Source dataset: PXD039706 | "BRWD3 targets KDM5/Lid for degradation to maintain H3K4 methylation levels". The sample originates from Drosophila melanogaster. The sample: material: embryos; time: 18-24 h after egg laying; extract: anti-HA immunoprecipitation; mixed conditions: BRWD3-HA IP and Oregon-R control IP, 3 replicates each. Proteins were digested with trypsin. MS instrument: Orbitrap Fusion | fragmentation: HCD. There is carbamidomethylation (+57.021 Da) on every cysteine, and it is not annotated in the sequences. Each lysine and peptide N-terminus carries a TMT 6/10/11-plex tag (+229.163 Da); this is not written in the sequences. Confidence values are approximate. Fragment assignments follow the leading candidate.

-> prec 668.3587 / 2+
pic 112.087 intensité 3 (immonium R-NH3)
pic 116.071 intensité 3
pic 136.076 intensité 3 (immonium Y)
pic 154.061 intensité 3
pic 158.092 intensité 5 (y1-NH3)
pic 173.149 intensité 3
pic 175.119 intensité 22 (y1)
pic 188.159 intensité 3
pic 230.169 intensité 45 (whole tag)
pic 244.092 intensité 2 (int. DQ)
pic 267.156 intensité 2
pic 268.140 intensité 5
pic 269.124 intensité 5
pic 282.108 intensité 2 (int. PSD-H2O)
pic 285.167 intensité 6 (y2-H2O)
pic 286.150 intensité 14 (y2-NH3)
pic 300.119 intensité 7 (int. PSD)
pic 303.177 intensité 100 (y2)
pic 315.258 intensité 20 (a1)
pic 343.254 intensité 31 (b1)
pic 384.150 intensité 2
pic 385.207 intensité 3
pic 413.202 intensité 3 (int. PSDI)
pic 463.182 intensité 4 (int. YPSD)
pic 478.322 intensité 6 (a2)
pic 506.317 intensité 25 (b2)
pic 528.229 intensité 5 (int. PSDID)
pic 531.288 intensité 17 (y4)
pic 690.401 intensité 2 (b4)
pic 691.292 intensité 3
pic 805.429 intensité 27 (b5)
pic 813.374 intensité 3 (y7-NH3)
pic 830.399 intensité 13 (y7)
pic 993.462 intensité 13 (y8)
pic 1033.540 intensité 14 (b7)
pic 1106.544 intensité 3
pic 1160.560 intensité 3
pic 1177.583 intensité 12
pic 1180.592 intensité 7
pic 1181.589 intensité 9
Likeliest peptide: IYPSDIDQR
Match probability: 99%
Modified residues: only the fixed ones
Elemental formula: C56[13C]4H95N14[15N]O19
Precursor mass error: -0.4 ppm
Share of listed intensity explained: 86%
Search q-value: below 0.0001
Protein: Protein mesh (mesh, Q0KHY3)
Residues: 259-267
Neutral mass: 1334.703 Da
Order not fixed by the main ion series: P3-S4, I6-D7